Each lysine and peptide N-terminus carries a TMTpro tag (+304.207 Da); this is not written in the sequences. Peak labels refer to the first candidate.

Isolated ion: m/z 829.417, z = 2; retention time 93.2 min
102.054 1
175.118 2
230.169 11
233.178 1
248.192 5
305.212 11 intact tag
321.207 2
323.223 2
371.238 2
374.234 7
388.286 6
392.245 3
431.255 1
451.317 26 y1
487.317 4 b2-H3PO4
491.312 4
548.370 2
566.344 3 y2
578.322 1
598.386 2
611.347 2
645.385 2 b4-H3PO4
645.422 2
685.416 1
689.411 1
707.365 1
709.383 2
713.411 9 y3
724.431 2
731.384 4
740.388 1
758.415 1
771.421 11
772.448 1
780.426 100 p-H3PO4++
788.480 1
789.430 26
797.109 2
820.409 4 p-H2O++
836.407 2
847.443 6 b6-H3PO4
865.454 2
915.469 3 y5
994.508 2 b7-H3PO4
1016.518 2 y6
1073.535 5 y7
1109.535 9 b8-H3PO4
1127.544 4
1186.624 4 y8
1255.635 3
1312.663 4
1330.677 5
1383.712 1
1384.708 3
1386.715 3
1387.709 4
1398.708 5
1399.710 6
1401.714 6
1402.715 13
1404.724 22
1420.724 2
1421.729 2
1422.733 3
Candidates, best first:
1. S[+79.9663]LGTSDFDK - confident, 98%
Formula: C57[13C]14H115N12[15N]4O26P
Cleavages seen: 7 of 8
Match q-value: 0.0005

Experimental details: Recorded for this sample: fraction: 5. Protease for the digest: trypsin. For these spectra the fragmentation method was HCD.